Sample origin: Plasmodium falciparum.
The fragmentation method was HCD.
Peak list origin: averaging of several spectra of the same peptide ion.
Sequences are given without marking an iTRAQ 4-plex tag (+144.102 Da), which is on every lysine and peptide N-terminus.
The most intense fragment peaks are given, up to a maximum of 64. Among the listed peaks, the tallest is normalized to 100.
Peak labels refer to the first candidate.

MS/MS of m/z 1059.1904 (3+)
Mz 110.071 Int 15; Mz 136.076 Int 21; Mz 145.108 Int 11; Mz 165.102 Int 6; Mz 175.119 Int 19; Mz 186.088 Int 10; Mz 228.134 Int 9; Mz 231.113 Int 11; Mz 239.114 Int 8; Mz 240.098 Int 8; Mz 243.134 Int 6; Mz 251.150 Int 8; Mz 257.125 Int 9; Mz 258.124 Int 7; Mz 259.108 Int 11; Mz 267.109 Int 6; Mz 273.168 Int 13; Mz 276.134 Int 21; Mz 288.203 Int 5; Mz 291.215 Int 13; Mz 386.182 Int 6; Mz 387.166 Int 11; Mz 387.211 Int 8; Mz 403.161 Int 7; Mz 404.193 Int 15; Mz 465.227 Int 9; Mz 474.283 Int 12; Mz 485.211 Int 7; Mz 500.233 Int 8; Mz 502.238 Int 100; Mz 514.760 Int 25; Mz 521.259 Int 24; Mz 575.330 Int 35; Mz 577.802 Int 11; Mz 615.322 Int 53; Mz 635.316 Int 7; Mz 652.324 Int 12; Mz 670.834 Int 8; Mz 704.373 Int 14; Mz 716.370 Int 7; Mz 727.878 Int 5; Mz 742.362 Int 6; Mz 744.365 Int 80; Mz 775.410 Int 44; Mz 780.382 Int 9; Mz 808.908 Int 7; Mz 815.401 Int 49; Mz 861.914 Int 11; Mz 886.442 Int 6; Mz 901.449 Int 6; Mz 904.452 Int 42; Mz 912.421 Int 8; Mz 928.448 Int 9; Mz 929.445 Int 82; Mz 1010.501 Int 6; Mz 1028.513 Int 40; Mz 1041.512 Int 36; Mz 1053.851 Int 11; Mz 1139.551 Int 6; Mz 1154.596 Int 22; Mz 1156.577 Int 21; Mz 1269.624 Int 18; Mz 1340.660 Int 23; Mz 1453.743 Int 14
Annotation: 175.12 y1 +R | 288.20 y2 +I | 474.28 y3 +W | 575.33 y4 +T | 704.37 y5 +E | 775.41 y6 +A | 904.45 y7 +E | 1041.51 y8 +H | 521.26 y8(2+) | 1154.60 y9 +L | 577.80 y9(2+) | 1269.62 y10 +D | 635.32 y10(2+) | 1340.66 y11 +A | 670.83 y11(2+) | 1453.74 y12 +L | 808.91 y13(2+) +Y | 1010.50 y16(2+) +FQQ | 273.17 b1 +Q | 387.21 b2 +N | 502.24 b3 +D | 615.32 b4 +L | 744.37 b5 +E | 815.40 b6 +A | 929.45 b7 +N | 1028.51 b8 +V | 1156.58 b9 +Q | 886.44 y7-18 | 928.45 y15-17(2+) | 485.21 b3-17 | 912.42 b7-17 | 1139.55 b9-17 | 716.37 a5 | 901.45 a7 | 186.09 int. AN | 228.13 int. VQ | 239.11 int. HE-28 | 243.13 int. LE | 251.15 int. LH | 257.13 int. QQ | 267.11 int. HE | 276.13 int. QF | 404.19 int. QFQ | 110.07 imm(H) | 136.08 imm(Y) | 145.11 tag ion
Best hit: QNDLEANVQFQQYLADLHEAETWIR - 99%
PTMs: only the fixed ones; Theoretical neutral mass: 3174.5492 Da; Intensity explained: 85%; Backbone bonds with an ion: 22 of 24